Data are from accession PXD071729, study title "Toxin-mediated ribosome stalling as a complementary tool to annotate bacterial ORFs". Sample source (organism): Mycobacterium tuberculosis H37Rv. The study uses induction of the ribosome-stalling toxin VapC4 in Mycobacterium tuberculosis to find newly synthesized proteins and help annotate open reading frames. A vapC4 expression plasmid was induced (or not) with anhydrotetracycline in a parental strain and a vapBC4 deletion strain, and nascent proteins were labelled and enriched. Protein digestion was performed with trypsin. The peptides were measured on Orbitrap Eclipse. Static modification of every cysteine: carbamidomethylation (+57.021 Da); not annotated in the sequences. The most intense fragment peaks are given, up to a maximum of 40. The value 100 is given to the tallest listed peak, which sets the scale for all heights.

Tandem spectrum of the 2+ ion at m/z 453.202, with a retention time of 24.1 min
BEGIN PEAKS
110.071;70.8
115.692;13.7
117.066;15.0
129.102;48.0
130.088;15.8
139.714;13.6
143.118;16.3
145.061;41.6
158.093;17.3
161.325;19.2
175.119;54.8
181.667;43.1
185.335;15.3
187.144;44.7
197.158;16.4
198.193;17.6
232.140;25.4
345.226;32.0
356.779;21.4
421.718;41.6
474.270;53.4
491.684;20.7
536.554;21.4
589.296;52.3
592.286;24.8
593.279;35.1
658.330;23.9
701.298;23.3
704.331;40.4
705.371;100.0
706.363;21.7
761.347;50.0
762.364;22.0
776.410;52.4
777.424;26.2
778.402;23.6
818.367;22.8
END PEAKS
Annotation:
  117.066 a2+
  145.061 b2+
  158.093 y1-NH3+
  175.119 y1+
  232.140 y2+
  345.226 y3+
  474.270 y4+
  589.296 y5+
  704.331 y6+
  761.347 y7+
  818.367 y8+
Candidate sequences:
#1 SGGDDELGR (confident, 99%)
Molecular formula: C34H56N12O17 | Explained intensity: 34% | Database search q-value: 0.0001 | Observed mass: 904.389 Da | Stretches of unproven order: none